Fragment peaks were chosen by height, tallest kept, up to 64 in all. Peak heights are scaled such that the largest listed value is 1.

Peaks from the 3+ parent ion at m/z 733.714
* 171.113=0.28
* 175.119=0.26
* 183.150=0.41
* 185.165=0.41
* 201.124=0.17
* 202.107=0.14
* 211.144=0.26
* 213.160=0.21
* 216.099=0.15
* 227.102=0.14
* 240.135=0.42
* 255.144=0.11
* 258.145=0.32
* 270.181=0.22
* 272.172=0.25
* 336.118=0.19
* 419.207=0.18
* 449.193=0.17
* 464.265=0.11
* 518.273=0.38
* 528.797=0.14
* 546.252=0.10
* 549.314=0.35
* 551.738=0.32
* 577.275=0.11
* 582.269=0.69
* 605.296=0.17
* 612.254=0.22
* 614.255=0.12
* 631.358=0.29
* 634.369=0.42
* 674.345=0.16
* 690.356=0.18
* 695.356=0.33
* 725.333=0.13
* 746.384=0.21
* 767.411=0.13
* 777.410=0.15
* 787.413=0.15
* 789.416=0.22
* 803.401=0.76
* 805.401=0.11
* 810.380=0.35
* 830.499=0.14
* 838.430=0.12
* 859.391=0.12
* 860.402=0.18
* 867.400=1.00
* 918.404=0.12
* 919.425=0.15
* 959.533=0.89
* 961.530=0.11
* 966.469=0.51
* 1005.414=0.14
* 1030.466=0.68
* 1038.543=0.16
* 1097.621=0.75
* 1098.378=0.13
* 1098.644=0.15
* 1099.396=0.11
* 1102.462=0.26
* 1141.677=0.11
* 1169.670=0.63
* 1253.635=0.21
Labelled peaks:
m/z 171.113: b2
m/z 175.119: y1
m/z 255.144: y2-NH3
m/z 270.181: b3
m/z 272.172: y2
m/z 336.118: int. YGD
m/z 419.207: y3
m/z 464.265: int. VLNH
m/z 518.273: y4-CH4SO
m/z 528.797: b10++
m/z 546.252: int. PLYGD
m/z 582.269: y4
m/z 631.358: y5-CH4SO
m/z 634.369: b6
m/z 695.356: y5
m/z 746.384: y6-CH4SO
m/z 803.401: y7-CH4SO
m/z 810.380: y6
m/z 867.400: y7
m/z 959.533: b9
m/z 966.469: y8-CH4SO
m/z 1030.466: y8
m/z 1141.677: a11
m/z 1169.670: b11
Possible sequences:
* GIVLNHPVEPLYGDIYM(ox)PR (prob. 99%)
Elemental formula: C101H155N25O28S
Explained intensity: 53%
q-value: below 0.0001
Protein match: Uncharacterized protein (Esi_0346_0014, D7FYK3)
Location: 219-237
Stretches of unproven order: G1-I2, L4-H6, P7-E9

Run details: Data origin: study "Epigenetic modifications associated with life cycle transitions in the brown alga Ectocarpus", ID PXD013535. The specimen is from Ectocarpus siliculosus. Conditions of this sample: strain: Ec32; material: histones from isolated nuclei; extract: acid-extracted histones, SDS-PAGE gel band, protease digest. Protein cleavage by trypsin. Instrument: Q Exactive HF-X (fragmentation by HCD).